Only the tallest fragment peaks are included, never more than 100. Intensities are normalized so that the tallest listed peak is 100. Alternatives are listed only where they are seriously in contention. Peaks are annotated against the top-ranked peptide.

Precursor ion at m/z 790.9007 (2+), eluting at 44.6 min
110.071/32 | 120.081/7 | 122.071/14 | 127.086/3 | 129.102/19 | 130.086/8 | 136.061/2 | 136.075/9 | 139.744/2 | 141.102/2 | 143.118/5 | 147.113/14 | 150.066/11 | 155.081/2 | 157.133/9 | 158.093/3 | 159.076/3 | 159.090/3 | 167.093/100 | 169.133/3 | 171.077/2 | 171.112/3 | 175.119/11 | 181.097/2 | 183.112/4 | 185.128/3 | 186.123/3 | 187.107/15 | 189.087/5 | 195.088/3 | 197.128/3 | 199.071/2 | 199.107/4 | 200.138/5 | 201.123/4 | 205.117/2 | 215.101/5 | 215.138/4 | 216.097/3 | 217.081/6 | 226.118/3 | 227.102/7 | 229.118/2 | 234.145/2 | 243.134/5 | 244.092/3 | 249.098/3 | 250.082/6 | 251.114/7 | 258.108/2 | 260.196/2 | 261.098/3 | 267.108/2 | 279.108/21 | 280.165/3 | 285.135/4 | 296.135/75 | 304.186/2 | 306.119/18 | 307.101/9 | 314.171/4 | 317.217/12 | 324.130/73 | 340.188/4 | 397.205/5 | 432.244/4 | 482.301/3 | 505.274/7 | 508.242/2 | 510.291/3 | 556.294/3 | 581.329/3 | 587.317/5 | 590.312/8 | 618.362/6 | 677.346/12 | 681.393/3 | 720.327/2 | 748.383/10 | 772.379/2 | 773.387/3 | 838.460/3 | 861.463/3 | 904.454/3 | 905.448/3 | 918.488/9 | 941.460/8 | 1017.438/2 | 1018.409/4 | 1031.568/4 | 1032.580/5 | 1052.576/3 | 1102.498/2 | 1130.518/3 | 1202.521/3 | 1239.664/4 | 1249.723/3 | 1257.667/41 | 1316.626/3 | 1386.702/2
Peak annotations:
* 147.113 = y1 +K
* 260.196 = y2 +L
* 317.217 = y3 +G
* 432.244 = y4 +D
* 590.312 = y6 +GT
* 677.346 = y7 +S
* 748.383 = y8 +A
* 861.463 = y9 +L
* 918.488 = y10 +G
* 1031.568 = y11 +L
* 1257.667 = y13 +PE
* 1386.702 = y14 +E
* 195.088 = b1 +[Carbamidomethyl]-H
* 324.130 = b2 +E
* 720.327 = b6
* 904.454 = b8 +LA
* 129.102 = y1-18
* 130.086 = y1-17
* 1239.664 = y13-18
* 306.119 = b2-18
* 167.093 = a1
* 296.135 = a2
* 143.118 = int LG-28
* 157.133 = int LA-28
* 159.076 = int AS
* 171.112 = int LG
* 185.128 = int LA
* 189.087 = int TD-28
* 199.071 = int TD-18
* 199.107 = int EP-28
* 215.138 = int EL-28
* 216.097 = int ASG
* 217.081 = int TD
* 227.102 = int EP
* 243.134 = int EL
* 340.188 = int PEL
* 397.205 = int PELG
* 510.291 = int PELGL
* 581.329 = int PELGLA
* 110.071 = Imm-H
* 1032.580 = y11 iso1
Call: [Carbamidomethyl]-HEPELGLASGTDGLK
Probability correct: 0.70
Alternatives: H[Carbamidomethyl]EPELGLASGTDGLK (confidence 0.20)
The site of the modification is ambiguous.
Protein's organism: Escherichia coli

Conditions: Taxon: Escherichia coli. The proteins were cleaved with trypsin. Peptides were fragmented with HCD and the spectra were recorded on Q Exactive.